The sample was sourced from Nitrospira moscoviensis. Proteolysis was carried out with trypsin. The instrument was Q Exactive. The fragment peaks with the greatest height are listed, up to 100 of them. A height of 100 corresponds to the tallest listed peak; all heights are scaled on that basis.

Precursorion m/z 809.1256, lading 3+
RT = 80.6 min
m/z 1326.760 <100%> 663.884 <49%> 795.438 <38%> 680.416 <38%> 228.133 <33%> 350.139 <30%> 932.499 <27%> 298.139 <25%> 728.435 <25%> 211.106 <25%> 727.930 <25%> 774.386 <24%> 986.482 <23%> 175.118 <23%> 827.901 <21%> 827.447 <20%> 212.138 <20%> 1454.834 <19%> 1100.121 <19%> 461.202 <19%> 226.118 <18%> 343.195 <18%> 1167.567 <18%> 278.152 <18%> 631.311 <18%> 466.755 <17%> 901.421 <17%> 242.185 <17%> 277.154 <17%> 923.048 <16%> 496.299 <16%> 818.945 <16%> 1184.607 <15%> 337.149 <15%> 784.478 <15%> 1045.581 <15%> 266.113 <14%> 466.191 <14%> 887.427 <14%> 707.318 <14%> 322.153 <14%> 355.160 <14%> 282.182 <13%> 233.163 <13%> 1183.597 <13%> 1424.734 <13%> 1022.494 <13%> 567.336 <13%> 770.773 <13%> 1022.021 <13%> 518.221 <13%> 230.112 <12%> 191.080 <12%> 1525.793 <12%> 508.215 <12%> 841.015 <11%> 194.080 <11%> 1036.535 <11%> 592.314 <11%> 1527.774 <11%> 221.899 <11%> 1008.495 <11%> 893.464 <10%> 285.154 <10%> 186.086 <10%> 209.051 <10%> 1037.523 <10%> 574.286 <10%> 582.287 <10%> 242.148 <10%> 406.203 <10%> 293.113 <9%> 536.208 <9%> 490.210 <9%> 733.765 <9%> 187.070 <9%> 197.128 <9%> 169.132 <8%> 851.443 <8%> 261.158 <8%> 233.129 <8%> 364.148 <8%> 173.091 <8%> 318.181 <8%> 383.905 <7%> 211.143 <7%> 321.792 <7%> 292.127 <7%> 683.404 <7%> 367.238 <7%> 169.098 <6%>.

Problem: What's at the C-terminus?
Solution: R, arginine.

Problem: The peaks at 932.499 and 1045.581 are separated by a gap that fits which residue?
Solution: They sit 113.082 apart, and that matches leucine or isoleucine (L/I) (residue mass 113.084).

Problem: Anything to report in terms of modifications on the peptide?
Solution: No modifications to list.

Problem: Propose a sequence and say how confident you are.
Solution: {"VQGPAEYLLKPLALHDLAHAIR": 0.99}

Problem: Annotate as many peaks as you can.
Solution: 175.118 is y_1, 211.106 is b_2-NH3, 226.118 is int. GPA, 228.133 is b_2, 282.182 is int. PLA, 285.154 is b_3, 298.139 is int. PAE, 355.160 is int. GPAE, 364.148 is int. AEY, 461.202 is int. PAEY, 466.755 is y_8 2+, 496.299 is y_4, 567.336 is y_5, 574.286 is int. PAEYL, 582.287 is b_6, 663.884 is y_12 2+, 680.416 is y_6, 727.930 is y_13 2+, 728.435 is y_13 2+ 13C, 784.478 is y_14 2+, 795.438 is y_7, 841.015 is y_15 2+, 932.499 is y_8, 1045.581 is y_9, 1326.760 is y_12, 1454.834 is y_13

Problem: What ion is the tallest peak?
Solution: Assignment for m/z 1326.760: y_12, i.e. the last 12 residues (PLALHDLAHAIR), charge 1+.

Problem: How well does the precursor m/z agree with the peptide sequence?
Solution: Theoretical m/z = 809.1287, thus error = -3.8 ppm.

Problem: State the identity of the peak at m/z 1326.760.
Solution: m/z: 1326.760 | Ion: y_12 | Description: the last 12 residues (PLALHDLAHAIR), charge 1+